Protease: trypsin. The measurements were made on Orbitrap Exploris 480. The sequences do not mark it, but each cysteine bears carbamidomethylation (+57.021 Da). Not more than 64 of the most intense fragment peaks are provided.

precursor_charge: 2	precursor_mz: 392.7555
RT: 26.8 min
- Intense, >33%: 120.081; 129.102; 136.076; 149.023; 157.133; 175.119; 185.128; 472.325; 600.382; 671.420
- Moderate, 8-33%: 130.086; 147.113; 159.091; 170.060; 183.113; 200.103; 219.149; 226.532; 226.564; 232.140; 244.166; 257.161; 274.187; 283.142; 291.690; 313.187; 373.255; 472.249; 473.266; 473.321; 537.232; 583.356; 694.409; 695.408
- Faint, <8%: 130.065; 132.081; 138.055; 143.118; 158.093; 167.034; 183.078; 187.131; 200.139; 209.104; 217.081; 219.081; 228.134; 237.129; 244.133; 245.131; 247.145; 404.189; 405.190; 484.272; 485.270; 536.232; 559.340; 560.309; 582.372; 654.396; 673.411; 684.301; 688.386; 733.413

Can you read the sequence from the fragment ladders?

The precursor sits at m/z 392.7555 with charge 2+, so the neutral mass is 783.496 Da.

The y ladder begins at 19.018 (water plus a proton) and is read from the C-terminus:
y1 175.119: +156.101 = R
y2 274.187: +99.068 = V
y3 373.255: +99.068 = V
y4 472.325: +99.070 = V
y5 600.382: +128.057 = Q
y6 671.420: +71.038 = A
Remaining mass between the last y ion and MH+: 113.08 = L/I

Reading from the N-terminal end, the b series starts at a proton (1.007):
b2 185.128: +184.121 = a gap that fits A + L/I (order open)
b3 313.187: +128.059 = Q

Match: IAQVVVR, calculated mass 783.497 Da. The mass differences alone cannot distinguish L from I.

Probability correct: 99%
Annotated peaks:
ion	m/z
a_2	157.13
y_1-NH3	158.09
y_1	175.12
b_2	185.13
int AQ	200.10
int QV-CO	200.14
int QV	228.13
y_2-NH3	257.16
y_2	274.19
b_3	313.19
y_3	373.26
y_4	472.33
y_5-NH3	583.36
y_5	600.38
y_6-NH3	654.40
y_6	671.42